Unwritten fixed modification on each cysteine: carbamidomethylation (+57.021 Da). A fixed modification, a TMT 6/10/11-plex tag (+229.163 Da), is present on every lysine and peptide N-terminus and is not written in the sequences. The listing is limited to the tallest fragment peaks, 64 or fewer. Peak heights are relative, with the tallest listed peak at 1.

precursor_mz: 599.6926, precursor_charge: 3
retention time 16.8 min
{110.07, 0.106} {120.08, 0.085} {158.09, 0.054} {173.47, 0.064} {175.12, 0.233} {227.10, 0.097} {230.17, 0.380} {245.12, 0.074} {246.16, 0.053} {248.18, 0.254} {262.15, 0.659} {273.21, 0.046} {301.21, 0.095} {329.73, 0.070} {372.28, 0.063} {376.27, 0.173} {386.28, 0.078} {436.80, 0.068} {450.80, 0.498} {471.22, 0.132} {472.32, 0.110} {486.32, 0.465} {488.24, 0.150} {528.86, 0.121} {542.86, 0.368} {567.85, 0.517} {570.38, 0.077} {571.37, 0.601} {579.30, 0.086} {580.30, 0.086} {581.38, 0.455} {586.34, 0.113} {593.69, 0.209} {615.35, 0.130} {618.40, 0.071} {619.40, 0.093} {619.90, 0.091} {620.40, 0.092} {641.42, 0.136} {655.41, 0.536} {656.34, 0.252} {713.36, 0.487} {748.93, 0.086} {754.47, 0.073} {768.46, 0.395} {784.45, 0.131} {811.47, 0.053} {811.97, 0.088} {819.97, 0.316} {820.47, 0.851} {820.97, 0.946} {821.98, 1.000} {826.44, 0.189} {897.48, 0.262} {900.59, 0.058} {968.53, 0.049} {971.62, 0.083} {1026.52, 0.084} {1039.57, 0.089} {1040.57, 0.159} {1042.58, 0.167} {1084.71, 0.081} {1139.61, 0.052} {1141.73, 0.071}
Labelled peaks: 175.12 -> y1 +R, 262.15 -> y2 +S, 488.24 -> y4 +PE, 656.34 -> y6 +PA, 713.36 -> y7 +G, 826.44 -> y8 +L, 897.48 -> y9 +A, 1026.52 -> y10 +E, 1139.61 -> y11 +L, 748.93 -> y12^2 +K, 301.21 -> b1 +A, 329.73 -> b2^2 +K, 386.28 -> b3^2 +L, 900.59 -> b4 +E, 450.80 -> b4^2, 971.62 -> b5 +A, 486.32 -> b5^2, 1084.71 -> b6 +L, 542.86 -> b6^2, 1141.73 -> b7 +G, 571.37 -> b7^2, 619.90 -> b8^2 +P, 655.41 -> b9^2 +A, 768.46 -> b11^2 +PE, 158.09 -> y1-17, 245.12 -> y2-17, 471.22 -> y4-17, 273.21 -> a1, 593.69 -> parent-18^3, 227.10 -> PE internal, 230.17 -> intact tag, 620.40 -> b8^2 M+1
Matches:
#1 AKLEALGPAPESR (very strong, 99%)
PTMs: only the fixed ones | Elemental formula: C74[13C]8H139N19[15N]2O23 | Calculated mass: 1796.0562 Da | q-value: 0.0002 | Protein's organism: Chaetomium thermophilum | Precursor neutral mass: 1796.056 Da | Residues whose order the peaks leave open: P10-E11

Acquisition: The biological source of the sample is Thermochaetoides thermophila. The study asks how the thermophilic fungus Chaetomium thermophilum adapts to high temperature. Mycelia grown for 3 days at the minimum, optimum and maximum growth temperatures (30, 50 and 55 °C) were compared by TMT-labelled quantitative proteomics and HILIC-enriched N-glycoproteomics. Conditions of this sample: strain: CGMCC 3.17990; material: mycelium; medium: CCM medium; time: 3 days growth; temperature: 30, 50 and 55 °C mixed in one TMT set; fraction: 10. Protease: trypsin. Peptides were fragmented with HCD and the spectra were recorded on Q Exactive Plus.